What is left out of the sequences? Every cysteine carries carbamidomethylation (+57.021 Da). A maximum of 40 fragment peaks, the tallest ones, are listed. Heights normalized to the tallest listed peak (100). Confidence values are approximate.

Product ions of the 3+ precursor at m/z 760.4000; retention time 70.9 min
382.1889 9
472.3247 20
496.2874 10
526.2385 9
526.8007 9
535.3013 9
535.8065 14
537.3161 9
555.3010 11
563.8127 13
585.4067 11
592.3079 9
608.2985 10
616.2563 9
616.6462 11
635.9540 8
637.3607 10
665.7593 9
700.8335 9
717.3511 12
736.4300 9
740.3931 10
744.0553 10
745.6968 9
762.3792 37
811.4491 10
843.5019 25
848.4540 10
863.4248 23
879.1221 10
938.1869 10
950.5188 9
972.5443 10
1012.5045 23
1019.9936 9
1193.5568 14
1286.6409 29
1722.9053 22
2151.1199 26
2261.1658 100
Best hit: QEVSISHVICGPEGSNLALIR (0.90)
Modified residues: only the fixed ones; Calculated mass: 2278.1740 Da; Error: +1.8 ppm; Share of listed intensity explained: 36%; Backbone bonds with an ion: 9 of 20; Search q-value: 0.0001; Neutral mass: 2278.178 Da; Order not shown by the fragments: E2-I5, S6-I9, G14-N16, A18-R21
Marked peaks: 472.32 y4 | 585.41 y5 | 843.50 y8 | 972.54 y9 | 535.30 y10++ | 563.81 y11++ | 1286.64 y12 | 1722.91 y16 | 2151.12 y20 | 555.30 y11-NH3++ | 382.19 b7-H2O++ | 863.42 b8-NH3 | 1193.56 b11-NH3

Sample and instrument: Protease for the digest: trypsin. MS used: timsTOF Pro.